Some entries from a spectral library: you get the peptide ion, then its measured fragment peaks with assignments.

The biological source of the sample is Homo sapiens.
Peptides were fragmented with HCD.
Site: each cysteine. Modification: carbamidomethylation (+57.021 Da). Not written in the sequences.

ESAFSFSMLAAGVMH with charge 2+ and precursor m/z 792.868
110.072 10 Imm-H
120.082 100 Imm-F
128.191 9
129.103 23
136.076 58
156.077 13 y_1
175.120 12
191.119 12
199.071 15 b_2-H2O
221.130 26
224.103 12
235.110 11 int. FS
243.135 11
249.124 11
270.109 41 b_3-H2O
287.116 26 y_2
325.041 10
443.206 25 y_4
504.208 14 b_5-H2O
514.248 18 y_5
533.420 12
541.263 17
574.295 11
585.286 42 y_6
603.283 15
698.369 19 y_7
750.363 15
795.420 14
798.409 14
829.420 13 y_8
876.104 14
891.831 13
916.445 56 y_9
1007.542 14
1041.505 47
1063.500 25 y_10
1140.569 19
1150.549 40 y_11
1171.619 15
1242.699 18
Confidence: highly likely, 90%

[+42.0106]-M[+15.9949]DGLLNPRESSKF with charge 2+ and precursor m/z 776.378
129.102 19
166.086 4 y_1
190.052 59 b_1
216.134 4 int. SK
286.139 7 int. DGL
294.179 10 y_2
298.103 17 b_3-CH4SO
305.079 17 b_2
362.101 100 b_3
381.209 4 y_3
411.186 13 b_4-CH4SO
447.188 12 a_4
475.184 43 b_4
482.743 4 y_8(2+)
524.273 5
539.286 9 y_9(2+)
588.267 10 b_5
624.338 23 y_11(2+)
681.852 15 y_12(2+)
685.360 30 int. PRESSK
702.840 14
735.365 9 b_7-CH4SO
744.376 74 precursor-CH4SO(2+)
753.380 4 y_6
767.367 11 precursor-H2O(2+)
799.402 27
850.438 65 y_7
912.484 25
947.448 8 y_8-NH3
964.480 62 y_8
1025.567 5
1060.535 5 y_9-NH3
1077.564 59 y_9
1171.530 5 b_10
1190.644 8 y_10
1194.568 6 b_11-CH4SO
1197.617 9
1247.672 13 y_11
1258.563 10 b_11
1362.698 33 y_12
Confidence: almost certain, 99%

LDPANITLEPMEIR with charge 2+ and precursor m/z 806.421
101.071 6
104.053 5 Imm-M
110.071 21
120.081 22
129.102 7
136.075 16
141.102 16 int. PA-CO
147.112 5
159.091 6
169.097 22 int. PA
169.133 5
171.112 5
175.118 15 y_1
183.112 9
185.127 6
199.180 5
200.139 9 int. NI-CO
201.123 8 a_2
215.138 5 int. IT
228.134 7 int. NI
229.117 5 b_2
283.139 52 int. PAN
284.123 10 int. DPA
288.202 17 y_2
368.228 17
396.222 16 int. PANI
398.165 5 int. DPAN
479.259 6
494.223 8 b_5-NH3
511.249 10 b_5
624.332 7 b_6
628.310 7 y_5-NH3
645.336 59 y_5
774.379 29 y_6
778.388 5
887.462 35 y_7
988.509 100 y_8
1101.593 25 y_9
1215.635 31 y_10
1286.674 11 y_11
Confidence: almost certain, 99%

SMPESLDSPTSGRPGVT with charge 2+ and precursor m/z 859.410
129.102 35
137.117 14
143.081 25
147.076 13
155.082 11 int. PG
158.092 19
175.119 11
186.087 22
191.085 27 a_2
199.107 34 int. PT
219.080 11 b_2
227.103 78 int. PE
243.109 20
244.129 11
254.150 11 int. PGV
296.124 21 int. PES-H2O
314.136 55 int. PES
373.210 17 y_4
409.208 12
419.142 10
422.694 17
423.195 19
427.220 14 int. PESL
542.246 43 int. PESLD
586.336 12 y_6
629.278 11 int. PESLDS
632.301 42
673.359 10 y_7
741.363 28 y_15-H2O(2+)
750.370 65 y_15(2+)
844.379 81
871.463 100 y_9
958.495 86 y_10
1030.478 15
1073.523 67 y_11
1142.111 10
1186.606 22 y_12
1235.676 12
1273.640 41 y_13
1499.709 12
Confidence: almost certain, 99%